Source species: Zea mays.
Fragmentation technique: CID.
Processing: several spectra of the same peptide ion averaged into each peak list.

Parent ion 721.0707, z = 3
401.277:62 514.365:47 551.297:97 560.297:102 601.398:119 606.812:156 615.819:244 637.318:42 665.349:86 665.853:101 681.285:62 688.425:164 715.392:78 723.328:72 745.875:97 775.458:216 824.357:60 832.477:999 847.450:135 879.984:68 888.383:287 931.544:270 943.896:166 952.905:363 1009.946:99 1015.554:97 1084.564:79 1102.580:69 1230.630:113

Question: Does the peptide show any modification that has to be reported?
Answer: No, there is none to report.

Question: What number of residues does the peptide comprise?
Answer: 21 residues.

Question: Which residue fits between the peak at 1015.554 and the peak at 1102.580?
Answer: They sit 87.026 apart, and that matches serine (S) (residue mass 87.032).

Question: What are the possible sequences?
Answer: TSTLPHPLPASQVGSSSIIIR (almost certain, 99%)

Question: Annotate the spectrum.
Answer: y3 (401.277); y4 (514.365); y5 (601.398); y6 (688.425); y7 (775.458); y8 (832.477); y9 (931.544); y17^2 (879.984); b6 (637.318); b8 (847.450); b10 (1015.554); b11 (1102.580); b12 (1230.630); b12^2 (615.819); b13^2 (665.349); b11-18 (1084.564); b12-18^2 (606.812); p-17^3 (715.392); b13^2 iso1 (665.853)

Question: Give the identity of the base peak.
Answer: The peak at m/z 832.477 belongs to y8, i.e. the last 8 residues (GSSSIIIR), charge 1+.

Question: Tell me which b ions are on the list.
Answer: b6, b8, b10, b11, b12 and b13.

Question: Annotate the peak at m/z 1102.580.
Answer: m/z 1102.580: b11, the first 11 residues (TSTLPHPLPAS), charge 1+.